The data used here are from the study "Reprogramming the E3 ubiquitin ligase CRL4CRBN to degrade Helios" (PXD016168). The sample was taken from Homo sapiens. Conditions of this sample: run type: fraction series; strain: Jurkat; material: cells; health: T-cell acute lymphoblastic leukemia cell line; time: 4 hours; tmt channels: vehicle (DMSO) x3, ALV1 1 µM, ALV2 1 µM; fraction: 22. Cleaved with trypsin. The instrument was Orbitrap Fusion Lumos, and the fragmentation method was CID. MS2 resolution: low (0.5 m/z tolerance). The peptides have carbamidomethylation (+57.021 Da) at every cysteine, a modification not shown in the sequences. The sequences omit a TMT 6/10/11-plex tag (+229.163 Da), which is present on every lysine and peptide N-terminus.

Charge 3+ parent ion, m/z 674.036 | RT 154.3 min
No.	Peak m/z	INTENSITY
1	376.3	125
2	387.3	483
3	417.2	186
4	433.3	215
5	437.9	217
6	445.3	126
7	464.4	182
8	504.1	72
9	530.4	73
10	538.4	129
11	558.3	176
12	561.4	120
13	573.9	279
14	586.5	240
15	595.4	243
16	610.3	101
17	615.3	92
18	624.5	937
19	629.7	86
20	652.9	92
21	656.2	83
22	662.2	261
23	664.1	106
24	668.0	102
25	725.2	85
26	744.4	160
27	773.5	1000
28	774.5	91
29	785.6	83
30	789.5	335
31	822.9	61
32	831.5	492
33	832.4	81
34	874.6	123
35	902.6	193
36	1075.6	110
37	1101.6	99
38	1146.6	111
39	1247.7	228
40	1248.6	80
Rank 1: GEKGDEGSQGSPGK
Certainty: 98%
Also possible: none found
Chemical formula: C76[13C]12H145N20[15N]3O30
Intensity explained: 48%
Measured neutral mass: 2019.086 Da
Fragment assignments: 376.3 [y(1)]; 387.3 [b(3)++]; 433.3 [y(2)]; 445.3 [y(7)++]; 530.4 [y(3)]; 538.4 [y(9)++]; 615.3 [y(11)-H2O++]; 624.5 [y(11)++]; 773.5 [b(3)]; 774.5 [b(3) isotope]; 785.6 [b(12)-H2O++]; 822.9 [b(13)++]; 1075.6 [y(9)]; 1247.7 [y(11)]; 1248.6 [y(11) isotope]